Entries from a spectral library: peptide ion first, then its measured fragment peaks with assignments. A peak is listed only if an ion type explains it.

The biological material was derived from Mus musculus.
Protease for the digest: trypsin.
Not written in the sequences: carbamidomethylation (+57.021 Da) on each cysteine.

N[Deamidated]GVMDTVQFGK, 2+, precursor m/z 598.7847
101.071 13 imm(Q)
104.053 17 imm(M)
120.081 100 imm(F)
129.102 54 y1-H2O
130.086 18 y1-NH3
145.061 9 a2
147.113 31 y1
157.097 7 internal GV
173.056 24 b2
173.128 6 internal TV-CO
186.123 12 y2-H2O
201.123 10 internal TV
203.121 12 internal VM-CO
204.134 28 y2
228.133 6 internal VQ
231.115 5 internal VM
244.129 42 a3
247.075 7 internal MD
272.124 45 b3
329.182 6 internal TVQ
348.123 6 internal MDT
351.202 48 y3
403.164 7 b4
444.209 14 internal DTVQ
461.251 12 y4-H2O
462.235 22 y4-NH3
479.262 32 y4
578.328 16 y5
679.376 36 y6
794.404 72 y7
908.425 6 y8-NH3
925.443 85 y8
Conf.: 0.98